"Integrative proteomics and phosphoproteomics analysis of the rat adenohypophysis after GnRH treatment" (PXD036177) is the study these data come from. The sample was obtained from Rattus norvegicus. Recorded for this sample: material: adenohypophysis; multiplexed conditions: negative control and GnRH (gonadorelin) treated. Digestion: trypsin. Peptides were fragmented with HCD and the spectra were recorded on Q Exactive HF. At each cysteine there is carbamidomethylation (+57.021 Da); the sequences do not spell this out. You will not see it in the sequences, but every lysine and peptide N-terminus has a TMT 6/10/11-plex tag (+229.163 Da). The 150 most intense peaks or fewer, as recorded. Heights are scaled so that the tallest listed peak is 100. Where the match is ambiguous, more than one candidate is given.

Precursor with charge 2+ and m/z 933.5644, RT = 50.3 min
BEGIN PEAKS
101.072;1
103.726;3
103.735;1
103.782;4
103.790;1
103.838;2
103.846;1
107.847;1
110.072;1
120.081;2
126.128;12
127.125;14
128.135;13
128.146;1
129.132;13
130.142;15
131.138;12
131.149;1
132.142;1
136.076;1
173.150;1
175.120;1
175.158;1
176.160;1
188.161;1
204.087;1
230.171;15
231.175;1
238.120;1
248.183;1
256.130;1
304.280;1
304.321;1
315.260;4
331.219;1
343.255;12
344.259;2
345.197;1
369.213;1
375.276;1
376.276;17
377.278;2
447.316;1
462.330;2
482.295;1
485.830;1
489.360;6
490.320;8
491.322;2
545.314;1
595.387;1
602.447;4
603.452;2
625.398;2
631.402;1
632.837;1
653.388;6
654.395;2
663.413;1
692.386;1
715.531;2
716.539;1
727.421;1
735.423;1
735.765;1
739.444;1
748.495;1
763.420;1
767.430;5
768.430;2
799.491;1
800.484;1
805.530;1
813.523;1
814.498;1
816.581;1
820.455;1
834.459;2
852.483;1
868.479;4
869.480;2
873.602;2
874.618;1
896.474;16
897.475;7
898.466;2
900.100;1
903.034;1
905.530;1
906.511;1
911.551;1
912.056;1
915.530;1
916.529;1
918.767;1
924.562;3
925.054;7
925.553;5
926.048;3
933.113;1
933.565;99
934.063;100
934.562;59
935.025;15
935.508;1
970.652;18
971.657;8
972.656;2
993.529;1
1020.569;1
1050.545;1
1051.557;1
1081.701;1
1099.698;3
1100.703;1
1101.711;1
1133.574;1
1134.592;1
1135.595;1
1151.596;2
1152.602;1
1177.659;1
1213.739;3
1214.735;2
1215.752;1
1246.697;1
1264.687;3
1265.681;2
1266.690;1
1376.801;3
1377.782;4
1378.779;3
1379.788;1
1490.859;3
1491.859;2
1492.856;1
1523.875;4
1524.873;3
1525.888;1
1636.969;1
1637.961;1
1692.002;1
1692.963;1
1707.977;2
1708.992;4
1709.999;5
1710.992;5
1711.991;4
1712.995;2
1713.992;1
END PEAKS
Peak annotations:
- 934.063: prec++ 13C
- 933.565: prec++
- 934.562: prec++ 13C2
- 970.652: y7
- 376.276: y1
- 896.474: b5
- 230.171: tag ion
- 130.142: tag reporter
- 127.125: tag reporter
- 129.132: tag reporter
- 128.135: tag reporter
- 131.138: tag reporter
- 343.255: b1
- 126.128: tag reporter
- 490.320: b2
- 971.657: y7 13C
- 925.054: prec-NH3++
- 897.475: b5 13C
- 489.360: y2
- 653.388: b3
- 767.430: b4
- 925.553: prec-NH3++ 13C
- 315.260: a1
- 868.479: a5
- 602.447: y3
- 1523.875: y11
- 1213.739: y9
- 1376.801: y10
- 1524.873: y11 13C
- 924.562: prec-H2O++
- 1490.859: b11
- 1264.687: b9
- 1099.698: y8
- 926.048: prec-NH3++ 13C2
- 377.278: y1 13C
- 1214.735: y9 13C
- 869.480: a5 13C
- 715.531: y4
- 768.430: b4 13C
- 1491.859: b11 13C
- 972.656: y7 13C2
- 344.259: b1 13C
- 491.322: b2 13C
- 1151.596: b8
- 654.395: b3 13C
- 120.081: F immonium
- 625.398: a3
- 603.452: y3 13C
- 873.602: y6
- 462.330: a2
- 1265.681: b9 13C
- 816.581: y5
- 1100.703: y8 13C
- 136.076: Y immonium
- 231.175: tag ion 13C
- 1152.602: b8 13C
- 1525.888: y11 13C2
- 1133.574: b8-H2O
- 716.539: y4 13C
- 595.387: PGTLLI internal
- 1492.856: b11 13C2
- 993.529: b6
- 1050.545: b7
- 1266.690: b9 13C2
- 1051.557: b7 13C
- 238.120: PGT-H2O internal
- 1101.711: y8 13C2
- 131.149: tag reporter
- 256.130: PGT internal
- 369.213: PGTL internal
- 485.830: y7++
- 132.142: tag reporter 13C
Plausible peptides:
  LFYNEPGTLLIK: 99%
Modified residues: only the fixed ones
Chemical formula: C84[13C]8H146N16[15N]2O22
Monoisotopic mass: 1865.1068 Da
Error: +4.0 ppm
Explained intensity: 84%
Cleavages seen: 11 of 11
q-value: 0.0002
From protein: NADH-cytochrome b5 reductase 2 (Cyb5r2, Q6AY12)
Protein's organism: Rattus norvegicus
Neutral mass: 1865.114 Da
Residues whose order the peaks leave open: none